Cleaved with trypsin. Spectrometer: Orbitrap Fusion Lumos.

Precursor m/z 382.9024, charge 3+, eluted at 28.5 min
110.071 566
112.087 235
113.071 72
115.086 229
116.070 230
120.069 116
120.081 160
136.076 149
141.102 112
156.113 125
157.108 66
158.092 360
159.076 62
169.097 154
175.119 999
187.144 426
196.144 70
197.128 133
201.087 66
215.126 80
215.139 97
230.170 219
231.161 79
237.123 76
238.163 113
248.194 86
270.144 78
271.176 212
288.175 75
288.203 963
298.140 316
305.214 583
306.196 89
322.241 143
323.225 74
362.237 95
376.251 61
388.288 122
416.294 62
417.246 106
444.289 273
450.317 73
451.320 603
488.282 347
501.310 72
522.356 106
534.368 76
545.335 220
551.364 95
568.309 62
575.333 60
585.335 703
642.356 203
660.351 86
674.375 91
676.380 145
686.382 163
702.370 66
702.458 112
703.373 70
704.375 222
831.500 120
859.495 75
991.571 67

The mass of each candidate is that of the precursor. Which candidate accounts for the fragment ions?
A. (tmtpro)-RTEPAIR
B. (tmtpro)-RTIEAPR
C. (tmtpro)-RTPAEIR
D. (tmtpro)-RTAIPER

C: (tmtpro)-RTPAEIR.

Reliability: 99%
Matched peaks:
y1	175.119
y2	288.203
y5	585.335
intact tag	305.214
y1-NH3	158.092
y4	488.282
internal PAE	298.140
imm(R-NH3)	112.087
b2-NH3	545.335
y2-NH3	271.176
y6	686.382
a5	831.500
y3	417.246
b1^2+	231.161
internal TPA	270.144
a2	534.368
b5	859.495
y1-H2O	157.108
y5-NH3	568.309